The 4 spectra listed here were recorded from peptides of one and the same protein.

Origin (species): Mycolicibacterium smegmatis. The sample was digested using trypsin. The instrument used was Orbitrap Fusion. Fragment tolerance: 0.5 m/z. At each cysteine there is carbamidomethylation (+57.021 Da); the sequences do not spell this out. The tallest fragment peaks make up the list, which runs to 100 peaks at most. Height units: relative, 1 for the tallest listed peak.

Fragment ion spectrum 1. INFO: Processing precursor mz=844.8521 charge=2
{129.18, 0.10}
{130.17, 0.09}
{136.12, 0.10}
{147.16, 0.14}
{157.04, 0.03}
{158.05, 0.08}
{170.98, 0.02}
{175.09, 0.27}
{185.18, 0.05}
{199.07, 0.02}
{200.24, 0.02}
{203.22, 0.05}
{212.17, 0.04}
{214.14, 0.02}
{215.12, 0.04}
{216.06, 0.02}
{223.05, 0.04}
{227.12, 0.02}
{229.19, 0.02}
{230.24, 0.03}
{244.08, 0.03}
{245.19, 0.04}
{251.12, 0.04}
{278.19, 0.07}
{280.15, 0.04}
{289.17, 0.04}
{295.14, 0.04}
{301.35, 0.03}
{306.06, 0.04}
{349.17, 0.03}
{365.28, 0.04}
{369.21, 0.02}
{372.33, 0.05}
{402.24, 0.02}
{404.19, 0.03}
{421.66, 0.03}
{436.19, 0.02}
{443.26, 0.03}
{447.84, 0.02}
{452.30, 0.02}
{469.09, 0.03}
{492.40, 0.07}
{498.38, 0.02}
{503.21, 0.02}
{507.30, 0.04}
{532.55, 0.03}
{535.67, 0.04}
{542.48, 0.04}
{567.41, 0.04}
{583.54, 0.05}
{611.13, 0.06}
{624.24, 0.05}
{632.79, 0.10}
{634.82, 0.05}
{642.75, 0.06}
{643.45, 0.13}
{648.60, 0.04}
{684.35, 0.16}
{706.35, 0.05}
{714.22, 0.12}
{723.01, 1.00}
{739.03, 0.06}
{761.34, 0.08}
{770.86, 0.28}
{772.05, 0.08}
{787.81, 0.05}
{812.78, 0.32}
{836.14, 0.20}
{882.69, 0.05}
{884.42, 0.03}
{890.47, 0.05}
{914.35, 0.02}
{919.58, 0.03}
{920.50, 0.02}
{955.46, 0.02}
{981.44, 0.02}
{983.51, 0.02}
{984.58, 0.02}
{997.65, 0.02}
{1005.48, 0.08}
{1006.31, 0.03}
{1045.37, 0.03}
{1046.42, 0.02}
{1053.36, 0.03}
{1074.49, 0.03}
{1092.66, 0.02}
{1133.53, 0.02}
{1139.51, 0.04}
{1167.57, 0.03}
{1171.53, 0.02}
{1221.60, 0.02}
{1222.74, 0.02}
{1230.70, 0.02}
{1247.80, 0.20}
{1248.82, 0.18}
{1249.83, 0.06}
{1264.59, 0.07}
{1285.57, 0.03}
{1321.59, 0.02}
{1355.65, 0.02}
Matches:
  EDYPNRDDTNYMR, 99%
Peak identities: [(723.01, "y11++"), (175.09, "y1"), (836.14, "p-H2O++"), (684.35, "y5"), (136.12, "immonium Y"), (158.05, "y1-NH3"), (1005.48, "b8"), (1264.59, "y10-NH3"), (890.47, "b7"), (306.06, "y2"), (245.19, "b2"), (289.17, "y2-NH3"), (1167.57, "y9-NH3"), (1006.31, "b8 13C"), (157.04, "y1-H2O"), (452.30, "y3-NH3"), (227.12, "b2-H2O"), (914.35, "y7")]

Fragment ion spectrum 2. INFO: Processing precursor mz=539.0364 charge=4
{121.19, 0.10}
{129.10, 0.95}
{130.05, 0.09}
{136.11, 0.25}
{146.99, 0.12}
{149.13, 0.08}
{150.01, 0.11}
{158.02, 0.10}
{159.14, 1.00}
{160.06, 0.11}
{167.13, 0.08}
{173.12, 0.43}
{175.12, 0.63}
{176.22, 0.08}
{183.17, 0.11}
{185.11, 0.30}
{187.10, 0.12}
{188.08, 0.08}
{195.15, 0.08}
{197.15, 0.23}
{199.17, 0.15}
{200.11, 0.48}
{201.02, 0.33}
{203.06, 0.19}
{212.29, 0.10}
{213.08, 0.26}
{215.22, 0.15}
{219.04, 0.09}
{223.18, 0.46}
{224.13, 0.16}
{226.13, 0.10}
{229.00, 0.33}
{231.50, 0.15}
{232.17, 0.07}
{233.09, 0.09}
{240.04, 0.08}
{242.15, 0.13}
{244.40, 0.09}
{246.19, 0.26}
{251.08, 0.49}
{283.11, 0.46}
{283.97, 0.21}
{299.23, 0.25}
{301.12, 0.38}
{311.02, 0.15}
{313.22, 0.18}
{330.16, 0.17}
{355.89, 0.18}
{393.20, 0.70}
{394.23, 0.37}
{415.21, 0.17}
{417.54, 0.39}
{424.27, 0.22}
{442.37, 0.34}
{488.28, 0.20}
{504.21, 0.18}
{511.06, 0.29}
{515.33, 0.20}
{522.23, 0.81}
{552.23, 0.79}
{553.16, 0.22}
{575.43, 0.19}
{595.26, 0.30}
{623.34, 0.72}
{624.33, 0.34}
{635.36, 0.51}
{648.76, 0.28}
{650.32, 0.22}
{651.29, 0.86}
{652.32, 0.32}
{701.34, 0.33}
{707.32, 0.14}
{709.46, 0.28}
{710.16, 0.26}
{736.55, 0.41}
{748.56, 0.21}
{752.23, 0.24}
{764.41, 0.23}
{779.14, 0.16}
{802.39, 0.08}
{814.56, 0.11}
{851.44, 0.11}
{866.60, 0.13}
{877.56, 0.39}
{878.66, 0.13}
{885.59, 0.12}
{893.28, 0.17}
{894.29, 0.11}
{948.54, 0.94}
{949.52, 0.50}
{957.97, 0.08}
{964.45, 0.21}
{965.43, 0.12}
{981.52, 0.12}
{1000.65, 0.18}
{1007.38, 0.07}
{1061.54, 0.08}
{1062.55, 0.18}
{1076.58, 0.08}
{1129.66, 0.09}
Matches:
  HLGEDVLEAKLPDITEFAR, 99%
Peak identities: [(948.54, "y8"), (651.29, "b6"), (522.23, "y4"), (552.23, "b5"), (623.34, "y5"), (393.20, "y3"), (175.12, "y1"), (635.36, "y17+++"), (949.52, "y8 13C"), (251.08, "b2"), (223.18, "a2"), (736.55, "y6"), (624.33, "y5 13C"), (652.32, "b6 13C"), (595.26, "y10++"), (709.46, "b13++"), (246.19, "y2"), (752.23, "y13++"), (764.41, "b7"), (197.15, "y3++"), (553.16, "b5 13C"), (964.45, "b9"), (504.21, "y4-H2O"), (965.43, "b9 13C"), (851.44, "y7"), (233.09, "b2-H2O"), (1061.54, "y9")]

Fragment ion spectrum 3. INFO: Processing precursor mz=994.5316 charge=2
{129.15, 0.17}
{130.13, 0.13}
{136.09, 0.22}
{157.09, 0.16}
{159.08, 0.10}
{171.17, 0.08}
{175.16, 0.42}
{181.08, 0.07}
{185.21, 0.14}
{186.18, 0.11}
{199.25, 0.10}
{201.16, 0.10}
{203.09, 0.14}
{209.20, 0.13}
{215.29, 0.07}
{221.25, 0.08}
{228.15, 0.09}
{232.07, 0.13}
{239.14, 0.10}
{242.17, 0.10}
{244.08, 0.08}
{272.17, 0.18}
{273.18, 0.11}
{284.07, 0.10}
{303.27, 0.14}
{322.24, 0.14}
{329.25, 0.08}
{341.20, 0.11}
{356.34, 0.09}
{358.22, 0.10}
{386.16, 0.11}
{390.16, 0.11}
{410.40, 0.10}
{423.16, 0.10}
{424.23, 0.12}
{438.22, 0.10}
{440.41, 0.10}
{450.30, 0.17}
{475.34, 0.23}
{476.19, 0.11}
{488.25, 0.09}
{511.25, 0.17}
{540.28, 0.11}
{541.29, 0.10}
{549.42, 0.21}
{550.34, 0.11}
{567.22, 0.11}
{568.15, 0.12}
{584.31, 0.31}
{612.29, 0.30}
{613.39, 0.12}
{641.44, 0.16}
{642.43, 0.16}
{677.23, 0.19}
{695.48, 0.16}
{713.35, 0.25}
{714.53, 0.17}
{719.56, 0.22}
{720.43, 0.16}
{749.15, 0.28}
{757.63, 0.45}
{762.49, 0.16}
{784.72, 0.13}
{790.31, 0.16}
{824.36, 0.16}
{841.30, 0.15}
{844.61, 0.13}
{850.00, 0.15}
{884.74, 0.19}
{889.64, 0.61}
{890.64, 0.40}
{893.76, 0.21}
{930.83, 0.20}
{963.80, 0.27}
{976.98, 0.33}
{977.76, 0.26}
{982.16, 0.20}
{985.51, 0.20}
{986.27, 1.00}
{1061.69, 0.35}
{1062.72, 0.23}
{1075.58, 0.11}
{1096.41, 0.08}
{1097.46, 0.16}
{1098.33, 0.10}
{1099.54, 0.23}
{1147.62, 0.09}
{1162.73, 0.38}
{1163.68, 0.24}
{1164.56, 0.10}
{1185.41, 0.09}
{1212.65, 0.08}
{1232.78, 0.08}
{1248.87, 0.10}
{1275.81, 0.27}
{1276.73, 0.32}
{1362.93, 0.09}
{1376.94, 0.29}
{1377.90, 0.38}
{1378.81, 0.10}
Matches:
  TTSNAHTLTGDGLGIVFRK, 99%
Peak identities: [(889.64, "y8"), (757.63, "y14++"), (175.16, "a2"), (890.64, "y8 13C"), (1162.73, "y11"), (1061.69, "y10"), (584.31, "a6"), (612.29, "b6"), (1376.94, "y13"), (1275.81, "y12"), (713.35, "b7"), (1163.68, "y11 13C"), (475.34, "b5"), (1062.72, "y10 13C"), (1099.54, "b11"), (719.56, "y6"), (549.42, "y4"), (893.76, "y17++"), (985.51, "p-H2O++"), (272.17, "b3-H2O"), (129.15, "y1-H2O"), (450.30, "y3"), (850.00, "y16++"), (203.09, "b2"), (185.21, "b2-H2O"), (303.27, "y2"), (613.39, "b6 13C"), (386.16, "b4-H2O")]

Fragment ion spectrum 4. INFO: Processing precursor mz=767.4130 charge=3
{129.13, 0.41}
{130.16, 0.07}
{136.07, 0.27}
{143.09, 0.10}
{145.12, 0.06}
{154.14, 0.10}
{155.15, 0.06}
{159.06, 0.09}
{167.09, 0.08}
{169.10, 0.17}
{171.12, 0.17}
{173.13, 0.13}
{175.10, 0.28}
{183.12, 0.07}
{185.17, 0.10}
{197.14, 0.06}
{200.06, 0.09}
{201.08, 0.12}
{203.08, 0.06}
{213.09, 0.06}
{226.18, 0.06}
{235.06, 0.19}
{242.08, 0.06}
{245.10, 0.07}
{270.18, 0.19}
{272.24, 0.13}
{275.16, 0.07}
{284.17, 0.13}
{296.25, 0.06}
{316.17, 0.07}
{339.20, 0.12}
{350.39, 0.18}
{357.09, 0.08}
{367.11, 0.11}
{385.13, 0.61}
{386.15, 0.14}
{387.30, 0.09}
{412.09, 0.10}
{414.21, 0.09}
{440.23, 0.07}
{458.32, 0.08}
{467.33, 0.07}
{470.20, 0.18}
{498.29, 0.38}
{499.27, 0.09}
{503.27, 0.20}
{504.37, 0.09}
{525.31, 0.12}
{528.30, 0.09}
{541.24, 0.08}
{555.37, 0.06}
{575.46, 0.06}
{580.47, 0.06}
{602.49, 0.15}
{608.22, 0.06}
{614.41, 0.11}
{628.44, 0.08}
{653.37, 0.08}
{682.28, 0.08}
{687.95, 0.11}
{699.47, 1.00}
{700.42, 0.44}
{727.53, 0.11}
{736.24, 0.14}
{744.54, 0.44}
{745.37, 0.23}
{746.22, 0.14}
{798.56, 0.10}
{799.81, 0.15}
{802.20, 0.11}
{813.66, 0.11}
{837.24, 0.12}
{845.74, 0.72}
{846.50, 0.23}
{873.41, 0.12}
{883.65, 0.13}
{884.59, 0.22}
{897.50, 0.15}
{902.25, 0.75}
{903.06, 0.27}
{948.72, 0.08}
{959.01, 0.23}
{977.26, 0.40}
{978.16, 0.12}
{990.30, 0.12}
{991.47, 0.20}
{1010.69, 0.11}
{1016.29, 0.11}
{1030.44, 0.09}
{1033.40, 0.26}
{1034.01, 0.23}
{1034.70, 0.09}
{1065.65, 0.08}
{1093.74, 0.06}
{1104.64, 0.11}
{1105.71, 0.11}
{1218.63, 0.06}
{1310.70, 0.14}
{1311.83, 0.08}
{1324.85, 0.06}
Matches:
  (pyro)-QGTDLLSDIRLDYKPVVQTR, 99%
Peak identities: [(699.47, "y6"), (902.25, "y15++"), (845.74, "y14++"), (385.13, "b4"), (700.42, "y6 13C"), (744.54, "y12++"), (498.29, "b5"), (175.10, "y1"), (136.07, "immonium Y"), (503.27, "y4"), (270.18, "b3"), (350.39, "y6++"), (470.20, "a5"), (169.10, "b2"), (602.49, "y5"), (1310.70, "b12"), (386.15, "b4 13C"), (802.20, "y13++"), (1016.29, "y17++"), (687.95, "y11++"), (367.11, "b4-H2O"), (499.27, "b5 13C"), (1311.83, "b12 13C"), (242.08, "a3"), (1218.63, "y10")]

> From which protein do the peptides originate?
Succinate dehydrogenase flavoprotein subunit (sdhA, I7FYK4).

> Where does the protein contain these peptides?
TTSNAHTLTGDGLGIVFRK (212-230), HLGEDVLEAKLPDITEFAR (317-335), EDYPNRDDTNYMR (538-550), QGTDLLSDIRLDYKPVVQTR (557-576).

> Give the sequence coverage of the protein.
Out of 584 residues, 71; that is 12%.